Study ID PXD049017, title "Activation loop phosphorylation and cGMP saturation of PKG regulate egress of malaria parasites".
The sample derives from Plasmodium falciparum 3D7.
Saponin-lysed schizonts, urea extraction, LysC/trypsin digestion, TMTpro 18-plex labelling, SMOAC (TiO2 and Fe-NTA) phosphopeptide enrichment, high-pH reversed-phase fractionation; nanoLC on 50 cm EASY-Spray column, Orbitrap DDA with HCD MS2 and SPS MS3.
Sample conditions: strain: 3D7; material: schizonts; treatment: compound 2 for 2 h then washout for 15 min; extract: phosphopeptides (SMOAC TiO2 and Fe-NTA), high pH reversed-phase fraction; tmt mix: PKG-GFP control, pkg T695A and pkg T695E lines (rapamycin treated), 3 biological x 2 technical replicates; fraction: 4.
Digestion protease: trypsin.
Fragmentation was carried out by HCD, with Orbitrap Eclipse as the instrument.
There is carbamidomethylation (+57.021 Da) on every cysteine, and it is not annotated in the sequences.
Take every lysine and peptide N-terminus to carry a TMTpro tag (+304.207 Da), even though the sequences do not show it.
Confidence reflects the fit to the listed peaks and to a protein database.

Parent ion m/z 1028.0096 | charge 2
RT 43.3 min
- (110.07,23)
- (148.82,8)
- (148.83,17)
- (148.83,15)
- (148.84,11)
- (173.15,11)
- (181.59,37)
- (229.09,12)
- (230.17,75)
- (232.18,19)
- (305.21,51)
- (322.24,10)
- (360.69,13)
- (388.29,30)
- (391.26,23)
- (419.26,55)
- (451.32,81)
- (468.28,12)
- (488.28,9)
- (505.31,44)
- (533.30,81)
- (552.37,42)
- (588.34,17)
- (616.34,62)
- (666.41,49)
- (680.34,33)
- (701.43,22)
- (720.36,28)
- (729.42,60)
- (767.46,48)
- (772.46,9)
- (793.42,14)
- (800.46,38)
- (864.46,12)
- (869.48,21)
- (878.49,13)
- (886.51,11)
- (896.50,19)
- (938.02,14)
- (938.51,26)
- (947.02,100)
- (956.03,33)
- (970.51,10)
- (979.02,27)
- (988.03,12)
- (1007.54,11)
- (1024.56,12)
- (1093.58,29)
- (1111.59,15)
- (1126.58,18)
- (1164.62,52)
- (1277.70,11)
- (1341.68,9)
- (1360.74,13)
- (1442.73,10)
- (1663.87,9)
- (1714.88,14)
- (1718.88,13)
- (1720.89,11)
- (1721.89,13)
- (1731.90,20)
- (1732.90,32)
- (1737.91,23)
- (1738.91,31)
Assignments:
ion	m/z
tag ion	305.21
a_1	391.26
b_1	419.26
y_1	451.32
a_2	505.31
b_2	533.30
y_2	552.37
b_3-CH4SO	616.34
y_3	666.41
b_3	680.34
b_4-CH4SO	729.42
y_4	767.46
b_4	793.42
b_5-CH4SO	800.46
b_5	864.46
y_5-H2O	878.49
y_5	896.50
p-H3PO4++	979.02
y_6-NH3	1007.54
y_6	1024.56
y_7-H3PO4	1093.58
y_8-H3PO4	1164.62
y_9-H3PO4	1277.70
Call: NNM(ox)LAS(ph)QETNTK [0.99]
Intensity explained: 51%; Bond coverage: 11 of 11; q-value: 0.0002; Species: Plasmodium falciparum; Order not fixed by the main ion series: none